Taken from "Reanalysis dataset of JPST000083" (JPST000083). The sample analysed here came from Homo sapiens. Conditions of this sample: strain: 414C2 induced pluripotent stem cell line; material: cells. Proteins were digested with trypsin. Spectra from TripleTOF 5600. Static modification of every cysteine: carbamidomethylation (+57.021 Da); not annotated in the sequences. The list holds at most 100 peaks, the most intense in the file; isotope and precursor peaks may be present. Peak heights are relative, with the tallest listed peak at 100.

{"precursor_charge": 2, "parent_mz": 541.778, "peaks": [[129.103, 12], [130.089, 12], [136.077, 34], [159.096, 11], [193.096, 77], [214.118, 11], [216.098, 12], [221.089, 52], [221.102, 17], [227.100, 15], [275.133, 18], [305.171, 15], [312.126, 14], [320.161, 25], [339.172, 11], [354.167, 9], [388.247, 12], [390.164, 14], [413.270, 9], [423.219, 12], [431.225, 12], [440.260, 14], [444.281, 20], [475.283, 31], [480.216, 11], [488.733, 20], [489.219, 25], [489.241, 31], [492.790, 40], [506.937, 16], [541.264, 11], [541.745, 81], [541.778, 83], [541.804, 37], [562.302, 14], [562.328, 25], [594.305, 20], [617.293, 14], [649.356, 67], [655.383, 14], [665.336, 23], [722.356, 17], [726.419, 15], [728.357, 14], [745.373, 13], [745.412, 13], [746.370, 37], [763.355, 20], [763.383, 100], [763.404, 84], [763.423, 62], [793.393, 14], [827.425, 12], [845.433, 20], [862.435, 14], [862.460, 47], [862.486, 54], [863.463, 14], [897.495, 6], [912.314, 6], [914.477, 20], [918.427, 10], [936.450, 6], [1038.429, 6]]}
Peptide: GYVNSSSQIK (confident, 99%)
Modifications: none | Share of listed intensity explained: 43% | Bond coverage: 6 of 9 | Neutral mass: 1081.541 Da | Stretches of unproven order: G1-Y2, S7-I9
Labelled peaks:
475.283,y4
562.328,y5
649.356,y6
763.404,y7
862.460,y8
221.089,b2
320.161,b3
936.450,b9
129.103,y1-H2O
130.089,y1-NH3
745.373,y7-H2O
746.370,y7-NH3
845.433,y8-NH3
423.219,y8-NH3++
918.427,b9-H2O
193.096,a2
541.778,prec++
214.118,int. VN
216.098,int. SQ
390.164,int. SSSQ
136.077,Y immonium
863.463,y8 isotope